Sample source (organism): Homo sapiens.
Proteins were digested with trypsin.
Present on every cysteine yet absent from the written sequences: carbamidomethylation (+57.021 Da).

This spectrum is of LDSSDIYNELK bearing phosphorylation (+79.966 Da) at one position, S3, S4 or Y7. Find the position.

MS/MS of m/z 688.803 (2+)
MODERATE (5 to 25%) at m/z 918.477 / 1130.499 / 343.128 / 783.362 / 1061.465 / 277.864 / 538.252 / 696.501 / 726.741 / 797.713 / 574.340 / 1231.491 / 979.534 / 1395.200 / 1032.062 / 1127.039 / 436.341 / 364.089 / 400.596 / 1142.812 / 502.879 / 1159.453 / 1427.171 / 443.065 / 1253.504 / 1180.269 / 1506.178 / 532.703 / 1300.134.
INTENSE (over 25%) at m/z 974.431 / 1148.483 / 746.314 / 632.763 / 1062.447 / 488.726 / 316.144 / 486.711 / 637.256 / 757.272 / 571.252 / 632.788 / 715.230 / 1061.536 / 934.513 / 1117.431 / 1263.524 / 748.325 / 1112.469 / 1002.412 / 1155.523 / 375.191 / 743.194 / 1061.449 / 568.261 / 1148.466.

It sits on Y7: LDSSDIY[+79.9663]NELK. Ion(s) y5 at 746.314 and y7 at 974.431: match for Y7, no match for S4. Fits Y7, not S3: b3 at 316.144, y5 at 746.314 and y7 at 974.431.

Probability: 99%
Peak identities: 316.144 = b3, 746.314 = y5, 974.431 = y7, 1061.449 = y8, 1130.499 = y9-H2O, 1148.483 = y9, 1263.524 = y10